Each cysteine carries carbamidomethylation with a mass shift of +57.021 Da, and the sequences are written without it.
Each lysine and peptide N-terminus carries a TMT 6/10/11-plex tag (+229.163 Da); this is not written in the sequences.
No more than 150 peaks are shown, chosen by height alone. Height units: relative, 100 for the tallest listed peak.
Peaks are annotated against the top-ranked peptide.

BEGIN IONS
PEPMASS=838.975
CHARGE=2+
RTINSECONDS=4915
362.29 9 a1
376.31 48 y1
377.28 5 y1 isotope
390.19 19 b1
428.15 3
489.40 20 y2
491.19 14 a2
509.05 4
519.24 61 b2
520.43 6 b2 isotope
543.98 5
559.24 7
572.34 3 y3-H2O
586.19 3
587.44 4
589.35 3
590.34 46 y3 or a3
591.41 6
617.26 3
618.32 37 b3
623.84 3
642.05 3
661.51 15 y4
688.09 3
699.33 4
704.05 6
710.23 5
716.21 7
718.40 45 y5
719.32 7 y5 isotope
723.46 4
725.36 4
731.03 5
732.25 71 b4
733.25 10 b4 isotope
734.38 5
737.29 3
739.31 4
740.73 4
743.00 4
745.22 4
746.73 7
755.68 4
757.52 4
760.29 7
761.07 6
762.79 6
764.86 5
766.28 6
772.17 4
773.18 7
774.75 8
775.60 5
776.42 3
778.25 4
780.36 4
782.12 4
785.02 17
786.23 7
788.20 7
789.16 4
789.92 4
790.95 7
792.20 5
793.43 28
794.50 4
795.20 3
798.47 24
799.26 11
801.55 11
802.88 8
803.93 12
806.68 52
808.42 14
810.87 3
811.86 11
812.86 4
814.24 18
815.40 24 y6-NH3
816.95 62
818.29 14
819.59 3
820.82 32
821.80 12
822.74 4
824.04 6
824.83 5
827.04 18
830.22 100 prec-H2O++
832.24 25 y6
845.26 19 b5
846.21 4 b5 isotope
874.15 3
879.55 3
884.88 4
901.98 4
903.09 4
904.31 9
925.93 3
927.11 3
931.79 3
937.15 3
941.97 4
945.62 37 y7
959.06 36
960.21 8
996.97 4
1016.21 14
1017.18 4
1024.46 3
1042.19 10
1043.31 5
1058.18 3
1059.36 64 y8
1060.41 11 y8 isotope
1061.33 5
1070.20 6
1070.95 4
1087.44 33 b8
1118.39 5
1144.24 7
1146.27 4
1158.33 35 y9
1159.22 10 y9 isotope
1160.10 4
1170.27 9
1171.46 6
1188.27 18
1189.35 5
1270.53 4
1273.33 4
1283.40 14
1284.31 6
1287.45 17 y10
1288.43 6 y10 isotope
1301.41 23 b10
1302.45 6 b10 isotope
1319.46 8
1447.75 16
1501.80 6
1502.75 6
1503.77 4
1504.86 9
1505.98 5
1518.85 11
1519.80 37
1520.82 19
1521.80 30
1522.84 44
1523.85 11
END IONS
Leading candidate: CEVNINGATLK
Match confidence: 0.99
Mods: only the fixed ones | Chemical formula: C66[13C]8H127N17[15N]2O22S | Explained intensity: 45% | Protein match: Fibrillin-2 (FBN2, P35556)

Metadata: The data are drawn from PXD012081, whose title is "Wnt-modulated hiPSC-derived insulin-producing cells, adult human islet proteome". The sample originates from Homo sapiens. Conditions of this sample: run type: fraction series; material: hiPSC-derived pancreatic endocrine cells and adult pancreatic islets (mixed in TMT pool); extract: basic pH reversed-phase peptide fraction. The protein sample was treated with trypsin for digestion. Acquired on Orbitrap Fusion with CID. MS2 resolution: low (0.5 m/z tolerance).